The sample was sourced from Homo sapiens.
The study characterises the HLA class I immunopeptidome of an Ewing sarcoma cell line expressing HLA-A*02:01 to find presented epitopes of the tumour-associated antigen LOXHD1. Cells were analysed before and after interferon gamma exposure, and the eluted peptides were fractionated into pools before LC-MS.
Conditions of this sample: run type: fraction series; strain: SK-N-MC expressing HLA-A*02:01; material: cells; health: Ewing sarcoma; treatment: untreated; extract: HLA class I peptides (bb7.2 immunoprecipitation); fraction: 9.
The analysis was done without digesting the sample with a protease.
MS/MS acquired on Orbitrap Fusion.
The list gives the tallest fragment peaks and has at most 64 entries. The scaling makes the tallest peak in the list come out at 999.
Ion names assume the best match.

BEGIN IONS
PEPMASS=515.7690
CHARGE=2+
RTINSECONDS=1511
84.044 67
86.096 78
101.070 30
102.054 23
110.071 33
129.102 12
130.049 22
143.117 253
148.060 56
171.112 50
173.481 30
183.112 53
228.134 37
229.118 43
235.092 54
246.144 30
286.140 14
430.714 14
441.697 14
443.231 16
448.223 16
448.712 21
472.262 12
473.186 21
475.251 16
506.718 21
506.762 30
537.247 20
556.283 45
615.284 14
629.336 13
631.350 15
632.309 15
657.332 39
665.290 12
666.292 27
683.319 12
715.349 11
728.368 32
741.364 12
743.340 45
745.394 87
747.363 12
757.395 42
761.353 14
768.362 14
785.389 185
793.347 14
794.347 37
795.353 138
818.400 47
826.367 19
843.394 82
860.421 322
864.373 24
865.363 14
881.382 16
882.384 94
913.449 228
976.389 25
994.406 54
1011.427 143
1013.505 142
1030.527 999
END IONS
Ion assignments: 246.144 is y2 | 475.251 is y4 | 631.350 is y5 | 745.394 is y6 | 860.421 is y7 | 430.714 is y7(2+) | 171.112 is b2 | 286.140 is b3 | 556.283 is b5 | 657.332 is b6 | 785.389 is b7 | 913.449 is b8 | 228.134 is y2-H2O | 229.118 is y2-NH3 | 728.368 is y6-NH3 | 843.394 is y7-NH3 | 768.362 is b7-NH3 | 448.223 is b8-H2O(2+) | 448.712 is b8-NH3(2+) | 143.117 is a2 | 629.336 is a6 | 757.395 is a7 | 506.762 is prec-H2O(2+) | 1030.527 is prec | 84.044 is imm(Q-NH3) | 86.096 is imm(L/I) | 101.070 is imm(Q)
Plausible peptides:
- GIDNRTQQV: 99%
Formula: C41H71N15O16 | Precursor mass error: +3.0 ppm | Explained intensity: 68% | Cleavages seen: 7 of 8 | Measured neutral mass: 1029.523 Da | Order not fixed by the main ion series: G1-I2